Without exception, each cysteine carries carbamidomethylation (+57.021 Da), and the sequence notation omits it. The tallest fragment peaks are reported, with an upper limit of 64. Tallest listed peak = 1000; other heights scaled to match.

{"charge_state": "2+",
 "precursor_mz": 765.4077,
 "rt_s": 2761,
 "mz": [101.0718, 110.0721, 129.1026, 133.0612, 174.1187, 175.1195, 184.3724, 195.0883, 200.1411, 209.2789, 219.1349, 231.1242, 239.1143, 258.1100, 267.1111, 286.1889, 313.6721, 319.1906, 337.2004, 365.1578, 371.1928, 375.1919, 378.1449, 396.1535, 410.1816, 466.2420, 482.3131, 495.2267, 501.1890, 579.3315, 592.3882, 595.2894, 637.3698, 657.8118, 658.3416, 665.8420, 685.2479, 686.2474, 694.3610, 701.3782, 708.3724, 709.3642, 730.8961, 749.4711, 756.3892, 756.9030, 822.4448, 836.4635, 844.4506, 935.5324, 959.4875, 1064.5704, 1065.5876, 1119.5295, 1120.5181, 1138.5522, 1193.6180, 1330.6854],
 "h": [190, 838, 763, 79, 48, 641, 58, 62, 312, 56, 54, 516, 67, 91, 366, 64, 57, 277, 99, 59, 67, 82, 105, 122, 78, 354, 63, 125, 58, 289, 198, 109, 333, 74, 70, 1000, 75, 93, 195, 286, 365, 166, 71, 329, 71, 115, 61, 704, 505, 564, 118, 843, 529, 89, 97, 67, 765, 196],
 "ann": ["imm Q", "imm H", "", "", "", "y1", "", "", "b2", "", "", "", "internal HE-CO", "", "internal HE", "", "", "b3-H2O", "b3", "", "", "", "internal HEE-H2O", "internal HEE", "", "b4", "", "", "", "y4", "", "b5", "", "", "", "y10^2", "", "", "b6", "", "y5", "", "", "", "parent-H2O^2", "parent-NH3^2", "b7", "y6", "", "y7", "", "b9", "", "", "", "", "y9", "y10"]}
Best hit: AKHEEVKELYQR - 0.99
Modified residues: none
Cleavages seen: 9 of 11
Source protein: Ubiquitin carboxyl-terminal hydrolase 48 (USP48, Q86UV5)

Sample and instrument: The sample is from Homo sapiens. Conditions of this sample: material: cell line; strain: PEO1. For digestion, trypsin was used. Acquired with HCD fragmentation.